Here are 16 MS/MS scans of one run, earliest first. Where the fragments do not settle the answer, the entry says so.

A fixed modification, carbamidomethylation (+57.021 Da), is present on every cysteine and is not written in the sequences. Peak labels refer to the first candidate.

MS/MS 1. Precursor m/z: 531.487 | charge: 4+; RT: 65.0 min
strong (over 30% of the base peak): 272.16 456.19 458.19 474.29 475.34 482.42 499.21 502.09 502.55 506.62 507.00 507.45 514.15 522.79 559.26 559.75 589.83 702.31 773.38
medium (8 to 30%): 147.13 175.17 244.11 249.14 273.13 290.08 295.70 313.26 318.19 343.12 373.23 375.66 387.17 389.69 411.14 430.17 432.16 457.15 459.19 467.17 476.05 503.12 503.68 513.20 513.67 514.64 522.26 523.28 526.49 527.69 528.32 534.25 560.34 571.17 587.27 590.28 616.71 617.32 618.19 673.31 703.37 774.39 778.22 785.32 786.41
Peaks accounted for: 272.16 (b2) | 458.19 (b3) | 502.55 (y10++ or b8++) | 559.75 (b9++) | 587.27 (y5) | 673.31 (b5) | 175.17 (y1) | 617.32 (b10++) | 430.17 (a3) | 459.19 (b3 iso1)
Candidates: {"RDWSKSDQDDGSASTHSSR picked at isotope +1": "very high"}
Modified residues: none; Bonds covered: 7 of 18; Residues whose order the peaks leave open: R1-D2, S4-K5, S6-D9, G11-S14, T15-S18

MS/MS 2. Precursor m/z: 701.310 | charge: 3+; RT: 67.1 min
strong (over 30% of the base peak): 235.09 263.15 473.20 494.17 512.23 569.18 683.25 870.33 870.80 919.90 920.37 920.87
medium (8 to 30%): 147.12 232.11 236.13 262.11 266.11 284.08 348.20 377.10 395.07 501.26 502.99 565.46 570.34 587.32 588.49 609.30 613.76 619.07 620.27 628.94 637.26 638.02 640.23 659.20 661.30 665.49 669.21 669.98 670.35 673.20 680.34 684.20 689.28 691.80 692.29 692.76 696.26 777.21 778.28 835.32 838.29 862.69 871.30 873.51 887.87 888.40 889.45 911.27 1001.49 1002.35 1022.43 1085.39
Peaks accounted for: 235.09 (a2) | 870.33 (y15++) | 920.87 (b16++) | 919.90 (y16++) | 263.15 (b2) | 1001.49 (y17++) | 777.21 (y13++) | 147.12 (y1) | 835.32 (y14++) | 262.11 (y2) | 1085.39 (y9) | 640.23 (y11++) | 613.76 (y16+++)
Candidates: {"VYVADNCGHYAQVQM[Oxidation]SDK picked at isotope +1": "very high"}
Modified residues: oxidation on M15; Bonds covered: 9 of 17; Residues whose order the peaks leave open: N6-C7, G8-H9, Y10-S16

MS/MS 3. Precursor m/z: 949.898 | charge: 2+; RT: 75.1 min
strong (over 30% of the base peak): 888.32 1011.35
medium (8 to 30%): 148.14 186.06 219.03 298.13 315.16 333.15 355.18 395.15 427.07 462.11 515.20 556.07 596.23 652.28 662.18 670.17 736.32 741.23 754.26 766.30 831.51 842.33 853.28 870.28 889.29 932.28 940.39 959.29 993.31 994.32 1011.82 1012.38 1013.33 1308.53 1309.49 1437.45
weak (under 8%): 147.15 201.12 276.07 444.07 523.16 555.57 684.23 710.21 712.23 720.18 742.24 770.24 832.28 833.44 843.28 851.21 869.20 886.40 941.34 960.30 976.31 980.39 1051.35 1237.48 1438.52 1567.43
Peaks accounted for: 888.32 (y9) | 1011.35 (b11) | 889.29 (y9 iso1) | 993.31 (b11-H2O) | 333.15 (y4) | 219.03 (y2) | 994.32 (b11-H2O iso1) | 652.28 (b7) | 766.30 (b8) | 148.14 (y1) | 940.39 (b10) | 853.28 (b9) | 959.29 (y10) | 662.18 (y7) | 1437.45 (b15) | 1308.53 (b14) | 870.28 (y9-H2O) | 315.16 (y4-H2O) | 1309.49 (b14 iso1) | 462.11 (y5) | 355.18 (b4) | 201.12 (y2-H2O) | 523.16 (b6) | 1438.52 (b15 iso1) | 960.30 (y10 iso1) | 1237.48 (b13) | 276.07 (y3) | 444.07 (y5-H2O)
Candidates: {"AADPPAENSSAPEAEQ[Deamidated]GGAE": "very high"}
Modified residues: deamidation on Q16; Bonds covered: 14 of 19; Residues whose order the peaks leave open: A1-P4, P5-A6, P12-E13

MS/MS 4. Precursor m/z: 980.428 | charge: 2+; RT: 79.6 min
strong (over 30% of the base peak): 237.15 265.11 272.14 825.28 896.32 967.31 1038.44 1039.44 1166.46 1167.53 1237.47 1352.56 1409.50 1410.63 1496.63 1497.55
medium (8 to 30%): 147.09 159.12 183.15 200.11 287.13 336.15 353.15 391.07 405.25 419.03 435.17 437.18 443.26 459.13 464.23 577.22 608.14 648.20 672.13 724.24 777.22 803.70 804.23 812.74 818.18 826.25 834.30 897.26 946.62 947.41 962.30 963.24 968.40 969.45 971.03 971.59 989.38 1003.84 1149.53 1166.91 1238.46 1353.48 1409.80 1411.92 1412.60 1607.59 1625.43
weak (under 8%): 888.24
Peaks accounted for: 1038.44 (y9) | 1496.63 (y14) | 967.31 (y8) | 1497.55 (y14 iso1) | 1166.46 (y10) | 265.11 (b2) | 896.32 (y7) | 237.15 (a2) | 1352.56 (y12) | 1409.50 (y13) | 825.28 (y6) | 272.14 (y2) | 1237.47 (y11) | 1039.44 (y9 iso1) | 1353.48 (y12 iso1) | 968.40 (y8 iso1) | 336.15 (b3) | 435.17 (y3) | 724.24 (y5) | 1238.46 (y11 iso1) | 464.23 (b4) | 897.26 (y7 iso1) | 971.59 (prec-H2O++) | 1149.53 (y10-NH3) | 812.74 (y15++) | 608.14 (b6) | 1607.59 (y15-NH3) | 826.25 (y6 iso1) | 777.22 (b8-NH3)
Candidates: {"TYAQSGN[Deamidated]AQAAATCEYPR": "moderate", "TYAQSGNAQ[Deamidated]AAATCEYPR": "very low"}
Too few site-determining ions to place the modification firmly.

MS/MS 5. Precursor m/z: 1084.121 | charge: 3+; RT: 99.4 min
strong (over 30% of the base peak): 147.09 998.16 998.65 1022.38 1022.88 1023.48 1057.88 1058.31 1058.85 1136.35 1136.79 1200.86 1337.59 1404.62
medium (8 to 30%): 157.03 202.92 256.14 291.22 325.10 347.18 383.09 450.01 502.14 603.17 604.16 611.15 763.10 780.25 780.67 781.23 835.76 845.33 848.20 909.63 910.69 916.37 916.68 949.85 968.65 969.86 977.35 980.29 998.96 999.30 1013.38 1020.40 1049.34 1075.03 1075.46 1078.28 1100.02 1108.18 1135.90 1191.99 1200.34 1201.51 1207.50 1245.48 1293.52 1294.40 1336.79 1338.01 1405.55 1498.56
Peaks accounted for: 1057.88 (y18++) | 1022.88 (y17++) | 1200.86 (y21++) | 147.09 (y1) | 1135.90 (y20++) | 780.25 (y13++) | 1293.52 (y22++) | 603.17 (y5) | 909.63 (y15++) | 980.29 (b8) | 450.01 (b4) | 502.14 (y4) | 1078.28 (prec-H2O+++) | 1075.03 (b19++) | 1207.50 (b11) | 845.33 (y14++)
Candidates: {"CSDSQSWEGVAPEEEPCAEN[Deamidated]RLDTPEEK": "high"}
Modified residues: deamidation on N20; Bonds covered: 13 of 27; Residues whose order the peaks leave open: C1-S4, Q5-S6, G9-V10, P12-E13, P16-E19, N20-D23, P25-E27

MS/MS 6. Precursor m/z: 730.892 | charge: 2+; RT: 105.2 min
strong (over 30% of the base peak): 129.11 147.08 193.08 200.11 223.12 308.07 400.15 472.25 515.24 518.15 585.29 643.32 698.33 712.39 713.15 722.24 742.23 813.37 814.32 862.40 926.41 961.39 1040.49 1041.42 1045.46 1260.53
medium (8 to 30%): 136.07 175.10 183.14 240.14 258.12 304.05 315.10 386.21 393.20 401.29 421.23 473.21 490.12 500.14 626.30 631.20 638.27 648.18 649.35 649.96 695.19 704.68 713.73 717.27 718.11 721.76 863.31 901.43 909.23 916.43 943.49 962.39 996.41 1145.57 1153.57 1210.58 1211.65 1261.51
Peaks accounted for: 813.37 (y8) | 1040.49 (y10) | 742.23 (y7) | 814.32 (y8 iso1) | 308.07 (b3) | 147.08 (y1) | 400.15 (y4) | 643.32 (y6) | 223.12 (a2) | 515.24 (y5) | 926.41 (y9) | 129.11 (y1-H2O) | 1041.42 (y10 iso1) | 518.15 (b5-NH3) | 136.07 (imm Y) | 631.20 (b6-NH3) | 626.30 (y6-NH3) | 1210.58 (y12) | 1153.57 (y11) | 1211.65 (y12 iso1) | 393.20 (a4) | 648.18 (b6) | 421.23 (b4) | 721.76 (prec-H2O++)
Candidates: {"SYGLNLAVQN[Deamidated]GPVK": "high"}
Modified residues: deamidation on N10; Bonds covered: 10 of 13; Residues whose order the peaks leave open: S1-Y2, G11-V13

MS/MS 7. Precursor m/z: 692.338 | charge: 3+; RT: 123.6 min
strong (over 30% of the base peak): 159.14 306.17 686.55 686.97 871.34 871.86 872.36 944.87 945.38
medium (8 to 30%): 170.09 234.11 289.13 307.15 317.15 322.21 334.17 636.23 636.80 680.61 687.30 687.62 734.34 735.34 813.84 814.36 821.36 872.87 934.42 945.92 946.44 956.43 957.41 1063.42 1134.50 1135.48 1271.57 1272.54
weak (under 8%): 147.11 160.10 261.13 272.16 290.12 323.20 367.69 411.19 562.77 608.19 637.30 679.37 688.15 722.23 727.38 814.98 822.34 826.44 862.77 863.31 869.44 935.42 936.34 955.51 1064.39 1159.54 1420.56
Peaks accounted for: 871.34 (y16++) | 945.38 (y17++) | 306.17 (a2) | 159.14 (imm W) | 686.55 (prec-H2O+++) | 322.21 (y2) | 734.34 (y6) | 821.36 (y7) | 1134.50 (y10) | 1271.57 (y11) | 814.36 (y15++) | 334.17 (b2) | 1063.42 (y9) | 636.23 (y11++) | 1135.48 (y10 iso1) | 1272.54 (y11 iso1) | 735.34 (y6 iso1) | 934.42 (y8) | 822.34 (y7 iso1) | 1064.39 (y9 iso1) | 367.69 (y6++) | 935.42 (y8 iso1) | 1420.56 (b13-H2O) | 411.19 (y7++)
Candidates: {"WFN[Deamidated]GQAVHAELSPVTDFR": "low"}

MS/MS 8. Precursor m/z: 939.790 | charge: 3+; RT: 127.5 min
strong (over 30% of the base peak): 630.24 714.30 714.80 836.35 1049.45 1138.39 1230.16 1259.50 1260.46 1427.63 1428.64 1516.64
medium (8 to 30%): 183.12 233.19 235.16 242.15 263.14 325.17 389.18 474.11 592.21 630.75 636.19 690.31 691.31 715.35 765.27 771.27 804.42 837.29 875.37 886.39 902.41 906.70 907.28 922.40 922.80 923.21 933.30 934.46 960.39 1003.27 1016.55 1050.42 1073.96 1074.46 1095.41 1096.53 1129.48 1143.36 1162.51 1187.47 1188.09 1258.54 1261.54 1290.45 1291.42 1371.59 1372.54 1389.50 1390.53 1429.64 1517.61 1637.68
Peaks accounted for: 1427.63 (y14) | 1259.50 (y12) | 1428.64 (y14 iso1) | 714.30 (y14++) | 836.35 (y8) | 1260.46 (y12 iso1) | 630.24 (y12++) | 1049.45 (y10) | 1372.54 (b13-NH3) | 1143.36 (b11) | 1290.45 (b12) | 875.37 (b17-H2O++) | 1389.50 (b13) | 765.27 (y7) | 1390.53 (b13 iso1) | 1050.42 (y10 iso1) | 886.39 (b9) | 183.12 (b2-H2O) | 636.19 (y6) | 1291.42 (b12 iso1) | 771.27 (b8) | 474.11 (b5) | 1162.51 (y11) | 1637.68 (b16-NH3)
Candidates: {"LSDASPAEDEQFVPAPLNVAETSSSVR picked at isotope +1": "high"}
Modified residues: none; Bonds covered: 12 of 26; Residues whose order the peaks leave open: L1-S5, P6-E8, E10-Q11, P14-A15, N18-V19, T22-R27

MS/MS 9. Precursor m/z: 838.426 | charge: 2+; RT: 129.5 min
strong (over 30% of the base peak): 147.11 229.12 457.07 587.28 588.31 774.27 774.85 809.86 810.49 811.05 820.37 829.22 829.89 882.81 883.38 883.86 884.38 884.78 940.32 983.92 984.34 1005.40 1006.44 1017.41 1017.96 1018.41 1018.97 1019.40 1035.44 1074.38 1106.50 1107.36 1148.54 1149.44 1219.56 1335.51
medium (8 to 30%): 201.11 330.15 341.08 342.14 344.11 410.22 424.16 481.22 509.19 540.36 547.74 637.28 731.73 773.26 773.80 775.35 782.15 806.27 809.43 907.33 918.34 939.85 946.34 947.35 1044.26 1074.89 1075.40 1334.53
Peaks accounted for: 587.28 (y5) | 1106.50 (y10) | 1005.40 (y9) | 147.11 (y1) | 1107.36 (y10 iso1) | 457.07 (b4) | 588.31 (y5 iso1) | 829.22 (prec-H2O++) | 229.12 (b2) | 1006.44 (y9 iso1) | 1219.56 (y11) | 918.34 (y8) | 201.11 (a2) | 342.14 (b3) | 1334.53 (y12) | 782.15 (y14++)
Candidates: {"LDLDLTSDSQ[Deamidated]PPVFK": "high"}
Modified residues: deamidation on Q10; Bonds covered: 9 of 14; Residues whose order the peaks leave open: D8-Q10, P11-F14

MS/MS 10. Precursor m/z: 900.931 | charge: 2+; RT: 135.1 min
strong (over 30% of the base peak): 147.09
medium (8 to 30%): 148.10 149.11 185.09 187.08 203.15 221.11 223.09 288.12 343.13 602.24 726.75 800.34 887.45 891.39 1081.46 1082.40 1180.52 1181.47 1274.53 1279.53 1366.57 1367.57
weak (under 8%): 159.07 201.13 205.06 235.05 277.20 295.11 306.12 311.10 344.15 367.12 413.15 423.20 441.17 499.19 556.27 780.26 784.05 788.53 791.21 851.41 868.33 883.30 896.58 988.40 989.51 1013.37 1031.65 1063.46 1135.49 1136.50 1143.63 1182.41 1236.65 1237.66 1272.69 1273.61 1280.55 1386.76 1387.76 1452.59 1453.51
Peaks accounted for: 147.09 (y1) | 1180.52 (y9) | 1181.47 (y9 iso1) | 1081.46 (y8) | 1279.53 (y10) | 1366.57 (y11) | 1082.40 (y8 iso1) | 288.12 (b3-H2O) | 602.24 (b6-H2O) | 891.39 (prec-H2O++) | 1280.55 (y10 iso1) | 1135.49 (b10) | 1063.46 (y8-H2O) | 851.41 (y6) | 306.12 (b3) | 423.20 (y3)
Candidates: {"SAM[Oxidation]QSVVDDWIELYK picked at isotope +1": "very high"}
Modified residues: oxidation on M3; Bonds covered: 9 of 14; Residues whose order the peaks leave open: S1-M3, I11-E12, L13-Y14

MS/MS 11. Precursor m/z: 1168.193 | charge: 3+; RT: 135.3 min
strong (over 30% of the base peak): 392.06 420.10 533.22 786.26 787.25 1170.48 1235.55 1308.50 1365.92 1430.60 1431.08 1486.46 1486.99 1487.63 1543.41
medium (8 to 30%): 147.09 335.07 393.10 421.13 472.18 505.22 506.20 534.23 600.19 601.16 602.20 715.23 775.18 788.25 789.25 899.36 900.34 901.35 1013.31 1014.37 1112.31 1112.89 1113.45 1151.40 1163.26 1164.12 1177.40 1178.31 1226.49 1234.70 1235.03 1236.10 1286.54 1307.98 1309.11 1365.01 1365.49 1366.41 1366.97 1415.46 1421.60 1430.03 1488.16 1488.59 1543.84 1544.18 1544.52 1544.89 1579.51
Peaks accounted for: 786.26 (y6) | 533.22 (b6) | 420.10 (b5) | 715.23 (y5) | 505.22 (a6) | 600.19 (y4) | 899.36 (y7) | 1151.40 (b11) | 472.18 (y3) | 335.07 (y2) | 775.18 (b8)
Candidates: {"AGAGYILEDFNEAQCNTAYQCLLIADQHCR picked at isotope +1": "low", "AGAGYILEDFNEAQCNTAYQCLLIADQ[Deamidated]HCR": "very low"}
The extra dalton could be deamidation or an isotope peak.

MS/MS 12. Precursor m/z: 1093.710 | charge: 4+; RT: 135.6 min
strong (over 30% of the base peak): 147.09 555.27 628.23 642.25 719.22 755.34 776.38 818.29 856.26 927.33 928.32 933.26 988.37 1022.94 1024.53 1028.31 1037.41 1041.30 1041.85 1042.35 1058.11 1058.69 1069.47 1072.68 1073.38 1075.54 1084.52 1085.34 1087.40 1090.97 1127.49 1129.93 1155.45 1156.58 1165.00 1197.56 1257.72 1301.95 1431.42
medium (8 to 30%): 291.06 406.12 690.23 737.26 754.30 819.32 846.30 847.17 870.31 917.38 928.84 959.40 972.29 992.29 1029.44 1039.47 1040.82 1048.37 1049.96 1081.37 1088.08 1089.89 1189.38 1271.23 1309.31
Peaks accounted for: 818.29 (b7) | 927.33 (y9) | 642.25 (y6) | 1155.45 (y11) | 147.09 (y1) | 1127.49 (b10) | 1028.31 (b9) | 928.32 (y9 iso1) | 555.27 (y5) | 1090.97 (y22++) | 1069.47 (prec-H3PO4++++) | 755.34 (y7) | 917.38 (b15++) | 819.32 (b7 iso1) | 870.31 (y8) | 1029.44 (b9 iso1) | 737.26 (y7-H2O) | 1081.37 (y22-H2O++) | 1040.82 (y21++) | 690.23 (y13++)
Candidates: {"VTEETEEPIVECQECETEVSPSQTGGSS[Phospho]GDLGDISSFSSK": "very low", "VTEETEEPIVECQECETEVS[Phospho]PSQTGGSSGDLGDISSFSSK": "very low", "VTEETEEPIVECQECETEVSPSQTGGS[Phospho]SGDLGDISSFSSK": "very low", "VTEETEEPIVECQECETEVSPS[Phospho]QTGGSSGDLGDISSFSSK": "very low"}
Too few site-determining ions to place the modification firmly.

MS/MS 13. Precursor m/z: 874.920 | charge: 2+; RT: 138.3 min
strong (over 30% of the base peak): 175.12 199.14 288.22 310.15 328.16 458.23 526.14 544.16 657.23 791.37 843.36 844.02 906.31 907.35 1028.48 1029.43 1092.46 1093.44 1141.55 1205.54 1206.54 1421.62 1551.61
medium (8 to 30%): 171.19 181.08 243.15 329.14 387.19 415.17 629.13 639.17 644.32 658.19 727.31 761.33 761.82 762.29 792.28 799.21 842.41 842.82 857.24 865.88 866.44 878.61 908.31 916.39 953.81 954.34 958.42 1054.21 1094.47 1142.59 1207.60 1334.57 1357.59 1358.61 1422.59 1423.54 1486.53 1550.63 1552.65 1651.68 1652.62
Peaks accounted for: 1092.46 (y8) | 906.31 (y7) | 843.36 (b7) | 1205.54 (y9) | 657.23 (b6) | 199.14 (b2) | 175.12 (y1) | 544.16 (b5) | 907.35 (y7 iso1) | 328.16 (b3) | 1206.54 (y9 iso1) | 310.15 (b3-H2O) | 1421.62 (y11) | 791.37 (y6) | 458.23 (y4) | 288.22 (y2) | 526.14 (b5-H2O) | 171.19 (a2) | 1422.59 (y11 iso1) | 865.88 (prec-H2O++) | 1334.57 (y10) | 1550.63 (y12) | 387.19 (y3) | 644.32 (y5) | 658.19 (b6 iso1) | 958.42 (b8) | 181.08 (b2-H2O) | 639.17 (b6-H2O) | 1652.62 (y13 iso1) | 1651.68 (y13) | 415.17 (b4) | 792.28 (y6 iso1)
Candidates: {"PTESELWDM[Oxidation]WAVIR": "very high"}
Modified residues: oxidation on M9; Bonds covered: 13 of 13; Residues whose order the peaks leave open: none

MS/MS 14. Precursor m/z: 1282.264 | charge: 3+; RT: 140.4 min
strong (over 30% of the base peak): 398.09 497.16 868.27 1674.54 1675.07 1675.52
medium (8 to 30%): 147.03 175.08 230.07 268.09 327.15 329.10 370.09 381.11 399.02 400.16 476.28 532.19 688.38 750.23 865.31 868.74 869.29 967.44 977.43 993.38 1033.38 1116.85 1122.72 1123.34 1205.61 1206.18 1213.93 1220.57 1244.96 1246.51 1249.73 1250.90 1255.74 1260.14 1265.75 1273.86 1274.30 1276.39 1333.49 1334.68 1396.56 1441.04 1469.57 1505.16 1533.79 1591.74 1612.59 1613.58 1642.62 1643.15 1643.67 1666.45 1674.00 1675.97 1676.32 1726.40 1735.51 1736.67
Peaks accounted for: 1674.54 (y30++) | 398.09 (b4) | 868.27 (y14++) | 497.16 (b5) | 381.11 (b4-NH3) | 1736.67 (y14 iso1) | 327.15 (b3) | 1735.51 (y14) | 399.02 (b4 iso1) | 993.38 (y8) | 1116.85 (y30+++) | 1205.61 (y33+++) | 476.28 (y4) | 230.07 (b2) | 1246.51 (y21++) | 865.31 (y7) | 370.09 (a4) | 175.08 (y1)
Candidates: {"DNPAVPENAGPPGHIVGDEEIPENCLEQLEM[Oxidation]GFPR picked at isotope +1": "low", "DNPAVPENAGPPGHIVGDEEIPEN[Deamidated]CLEQLEM[Oxidation]GFPR": "very low", "DNPAVPENAGPPGHIVGDEEIPENCLEQ[Deamidated]LEM[Oxidation]GFPR": "very low"}
The extra dalton could be deamidation or an isotope peak.

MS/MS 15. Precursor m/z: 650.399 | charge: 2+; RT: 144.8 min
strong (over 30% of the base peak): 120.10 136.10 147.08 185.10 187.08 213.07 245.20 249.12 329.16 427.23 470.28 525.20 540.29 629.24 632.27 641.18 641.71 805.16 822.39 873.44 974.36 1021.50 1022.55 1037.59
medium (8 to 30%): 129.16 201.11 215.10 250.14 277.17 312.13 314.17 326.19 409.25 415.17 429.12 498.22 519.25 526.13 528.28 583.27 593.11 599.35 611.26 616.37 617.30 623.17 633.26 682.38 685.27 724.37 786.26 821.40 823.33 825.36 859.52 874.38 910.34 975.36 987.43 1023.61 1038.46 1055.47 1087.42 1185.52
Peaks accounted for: 213.07 (b2) | 427.23 (b4) | 185.10 (a2) | 873.44 (y8) | 245.20 (y2) | 1037.59 (b10-H2O) | 540.29 (b5) | 641.71 (prec-H2O++) | 314.17 (b3) | 409.25 (b4-H2O) | 1038.46 (b10-H2O iso1) | 1055.47 (b10) | 528.28 (y5-NH3) | 599.35 (a6) | 874.38 (y8 iso1)
Candidates: {"LVTLISQQATLL": "moderate"}

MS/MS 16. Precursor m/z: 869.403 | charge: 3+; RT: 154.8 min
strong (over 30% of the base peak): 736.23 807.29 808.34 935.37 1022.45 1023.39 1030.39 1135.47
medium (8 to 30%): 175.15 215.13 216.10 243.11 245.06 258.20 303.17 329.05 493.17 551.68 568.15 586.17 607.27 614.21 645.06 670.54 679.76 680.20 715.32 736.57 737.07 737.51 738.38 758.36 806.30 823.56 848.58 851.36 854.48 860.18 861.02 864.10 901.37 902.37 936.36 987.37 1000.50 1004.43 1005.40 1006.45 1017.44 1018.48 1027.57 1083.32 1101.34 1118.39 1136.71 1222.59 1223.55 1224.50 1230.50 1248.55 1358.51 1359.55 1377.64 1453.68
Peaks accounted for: 1022.45 (y8) | 807.29 (y6) | 1023.39 (y8 iso1) | 935.37 (y7) | 1135.47 (y9) | 736.23 (y5) | 808.34 (y6 iso1) | 1030.39 (b9) | 607.27 (y4) | 243.11 (b2) | 1358.51 (b12) | 679.76 (b12++) | 215.13 (a2) | 936.36 (y7 iso1) | 1359.55 (b12 iso1) | 1005.40 (y8-NH3) | 303.17 (y2) | 1000.50 (b18++) | 175.15 (y1) | 1083.32 (b10-H2O) | 715.32 (b6) | 1101.34 (b10) | 586.17 (b5) | 758.36 (a7) | 1248.55 (y10) | 493.17 (y3) | 1006.45 (y8-NH3 iso1) | 1377.64 (y11) | 736.57 (b13++) | 901.37 (b8) | 568.15 (b5-H2O or y9++) | 1004.43 (y8-H2O)
Candidates: {"ELVDEEADEAQELLSQAENW[Trp->Kynurenin]QR": "high"}
Modified residues: oxidation to kynurenine on W20; Bonds covered: 17 of 21; Residues whose order the peaks leave open: E1-L2, V3-E5, A7-D8

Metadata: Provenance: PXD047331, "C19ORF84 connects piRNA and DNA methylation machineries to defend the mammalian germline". The sample under study is from Mus musculus. enzyme=trypsin. MS instrument: Orbitrap Fusion Lumos | fragmentation: HCD. Expect fragment mass errors of up to 0.5 m/z.